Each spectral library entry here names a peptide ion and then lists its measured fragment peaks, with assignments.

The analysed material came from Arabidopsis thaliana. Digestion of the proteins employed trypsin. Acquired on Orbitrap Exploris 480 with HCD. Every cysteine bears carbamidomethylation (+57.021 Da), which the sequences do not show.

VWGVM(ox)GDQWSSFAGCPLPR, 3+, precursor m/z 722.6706
120.081 8017 <imm F>
127.051 6078
129.103 4462
130.066 2739
131.047 1044
133.044 1114 <imm C(cam)>
136.076 6899
139.371 800
147.114 1359
148.518 861
157.062 771
159.092 6498 <imm W>
172.075 852
175.120 2365 <y1>
185.057 1262
201.126 1295
207.115 854
216.101 1108
226.157 882
230.079 2009
244.168 2556
249.162 1529
272.174 1295 <y2>
277.157 1376
281.091 1642
286.155 1177 <b2>
316.127 1022
331.199 1027
343.177 984 <b3>
373.755 746
427.158 2484
479.198 871
482.311 3574 <y4>
544.118 793
562.210 859
566.360 1393
613.333 9999
658.857 1376
659.371 1208
699.361 5239 <y6>
702.776 829
714.387 766
741.435 4467
770.404 3623 <y7>
779.938 1498
780.431 1622
854.515 3286
861.982 2073
889.390 1389 <b8>
911.975 1173
917.478 1649 <y8>
967.596 2658
997.537 1329
1004.499 1900 <y9>
1091.533 1864 <y10>
1130.658 1955
1231.529 1073 <b11-H2O>
1316.754 1555
1445.783 1148
Match probability: 0.99

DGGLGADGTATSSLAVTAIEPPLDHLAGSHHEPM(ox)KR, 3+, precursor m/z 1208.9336
175.120 2143 <y1>
230.079 3374 <b3>
315.171 1221 <a4>
343.165 881 <b4>
357.181 691 <internal-LGAD>
369.177 738
400.186 1182 <b5>
423.229 1197 <internal-PPLD>
443.227 891 <a6>
453.212 929 <b6-H2O>
471.221 970 <b6>
483.307 735 <y4-CH4SO>
547.307 2018 <y4>
586.250 901 <b7>
676.354 1103 <y5>
708.359 1648 <y12 2+>
726.306 1189 <b9-H2O>
744.314 651 <b9>
797.346 1278 <b10-H2O>
813.408 825 <y6>
815.360 801 <b10>
870.934 682 <y15 2+>
887.466 3271 <y16-CH4SO 2+>
898.410 812 <b11-H2O>
910.459 657 <y16-H2O 2+>
919.465 9999 <y16 2+>
974.981 1137 <y17-H2O 2+>
983.988 2086 <y17 2+>
1040.528 1363 <y18 2+>
1076.043 1686 <y19 2+>
1094.576 1608 <y20-CH4SO 2+>
1126.583 2710 <y20 2+>
1144.114 644 <y21-CH4SO 2+>
1165.559 681 <y10>
1176.106 1975 <y21 2+>
1179.628 1045 <y22-CH4SO 2+>
1211.630 2737 <y22 2+>
1268.164 839 <y23 2+>
1269.151 851
1279.667 644
1311.698 930 <y24 2+>
1323.712 1266
1355.208 1355 <y25 2+>
1355.700 2568 <y25 2+ isotope>
1356.678 788
1373.747 1321
1374.220 1088
1405.725 1847 <y26 2+>
1409.753 762
1415.692 1505 <y12>
1416.716 853
1441.239 1211 <y27 2+>
1441.746 2534 <y27 2+ isotope>
1488.776 1019
1492.275 944
1511.764 817 <y29-NH3 2+>
1520.280 1152 <y29 2+>
1545.791 718 <y30-CH4SO 2+>
1577.783 993 <y30 2+>
1578.305 1578
1578.835 1390
1641.804 767 <y32 2+>
1837.949 1237 <y16>
1838.928 1045
Match probability: 0.99

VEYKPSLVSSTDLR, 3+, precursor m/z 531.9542
129.103 4194
136.077 5917 <imm Y>
175.120 1699 <y1>
183.316 1193
201.125 4113 <a2>
221.086 2422
229.120 1915 <b2>
249.161 3669
267.118 2052
288.204 5761 <y2>
289.165 1576
345.216 1238
360.201 2763
376.198 2868
475.264 5820
480.308 1433
489.244 3369
493.347 1304
504.290 1398 <y4>
507.269 1727
508.275 2043
513.829 3762
522.335 2590
522.836 3210
591.315 1460 <y5>
602.333 2876
673.374 1911
674.369 2727 <y12-H2O 2+>
678.345 8339 <y6>
777.419 2341 <y7>
786.397 9999
787.412 4819
788.428 2272
805.434 1885
817.445 1821 <b7>
818.451 1910 <b7 isotope>
875.498 1499
919.577 1483
949.461 5610
989.567 1703
1074.579 2741 <y10>
1122.089 1244
1635.713 1538
Match probability: 0.99